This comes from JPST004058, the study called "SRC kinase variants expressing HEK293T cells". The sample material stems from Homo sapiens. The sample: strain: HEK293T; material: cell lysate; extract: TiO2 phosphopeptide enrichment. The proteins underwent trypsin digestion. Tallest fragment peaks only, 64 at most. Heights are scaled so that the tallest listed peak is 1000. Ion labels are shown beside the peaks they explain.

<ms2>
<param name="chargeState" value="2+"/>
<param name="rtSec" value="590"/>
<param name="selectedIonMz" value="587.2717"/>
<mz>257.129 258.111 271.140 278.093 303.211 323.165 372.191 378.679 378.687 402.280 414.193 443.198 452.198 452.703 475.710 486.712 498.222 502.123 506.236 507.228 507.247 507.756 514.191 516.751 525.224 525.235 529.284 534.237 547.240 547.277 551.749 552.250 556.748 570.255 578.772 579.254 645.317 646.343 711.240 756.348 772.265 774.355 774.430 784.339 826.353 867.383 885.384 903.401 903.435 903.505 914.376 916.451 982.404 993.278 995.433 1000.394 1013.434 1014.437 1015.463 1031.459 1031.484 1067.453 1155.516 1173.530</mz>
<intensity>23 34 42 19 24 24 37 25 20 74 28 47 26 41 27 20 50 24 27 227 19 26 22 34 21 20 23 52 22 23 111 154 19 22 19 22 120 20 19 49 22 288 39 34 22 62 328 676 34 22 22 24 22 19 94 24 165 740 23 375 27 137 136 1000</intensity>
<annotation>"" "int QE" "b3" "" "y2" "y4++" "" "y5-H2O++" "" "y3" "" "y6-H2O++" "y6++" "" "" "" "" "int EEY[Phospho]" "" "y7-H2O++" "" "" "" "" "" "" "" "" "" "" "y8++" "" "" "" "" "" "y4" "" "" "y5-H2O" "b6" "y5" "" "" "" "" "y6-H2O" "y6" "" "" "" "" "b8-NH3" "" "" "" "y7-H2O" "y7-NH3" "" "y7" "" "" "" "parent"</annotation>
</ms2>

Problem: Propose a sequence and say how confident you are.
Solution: AAQEEY[Phospho]VKR
Estimated confidence: 99%
Competing matches: nothing close